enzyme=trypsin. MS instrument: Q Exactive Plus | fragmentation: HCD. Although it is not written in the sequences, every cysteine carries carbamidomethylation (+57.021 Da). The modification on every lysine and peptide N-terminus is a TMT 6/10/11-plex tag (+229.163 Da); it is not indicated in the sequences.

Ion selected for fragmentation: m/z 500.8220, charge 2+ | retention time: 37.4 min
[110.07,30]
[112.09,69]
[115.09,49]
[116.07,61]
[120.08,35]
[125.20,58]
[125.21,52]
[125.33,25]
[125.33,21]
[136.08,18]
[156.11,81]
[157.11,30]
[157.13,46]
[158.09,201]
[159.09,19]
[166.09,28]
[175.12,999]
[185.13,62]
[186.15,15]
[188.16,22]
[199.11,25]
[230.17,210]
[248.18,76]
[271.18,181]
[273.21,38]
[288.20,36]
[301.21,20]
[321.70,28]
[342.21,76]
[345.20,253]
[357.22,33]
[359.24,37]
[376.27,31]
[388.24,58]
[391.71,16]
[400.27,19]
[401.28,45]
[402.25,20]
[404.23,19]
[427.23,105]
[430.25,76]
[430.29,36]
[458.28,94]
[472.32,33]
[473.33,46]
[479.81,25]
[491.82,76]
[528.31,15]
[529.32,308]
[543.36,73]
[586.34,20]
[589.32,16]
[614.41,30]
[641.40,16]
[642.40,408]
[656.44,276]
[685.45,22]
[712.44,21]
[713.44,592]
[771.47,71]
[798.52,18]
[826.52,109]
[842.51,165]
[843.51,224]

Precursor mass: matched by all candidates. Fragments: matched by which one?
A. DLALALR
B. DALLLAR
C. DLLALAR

Selected: A, DLALALR. How many b and y ions does each candidate match? 12 for A, 8 for B and 9 for C.

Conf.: 99%
Identified fragments: 175.12: y1+, 288.20: y2+, 359.24: y3+, 472.32: y4+, 543.36: y5+, 656.44: y6+, 345.20: b1+, 458.28: b2+, 529.32: b3+, 642.40: b4+, 713.44: b5+, 826.52: b6+, 157.11: y1-H2O+, 158.09: y1-NH3+, 271.18: y2-NH3+, 342.21: y3-NH3+, 430.29: a2+, 614.41: a4+, 798.52: a6+, 491.82: precursor-H2O++, 157.13: int(LA-CO), 185.13: int(LA), 112.09: imm R-NH3, 230.17: whole tag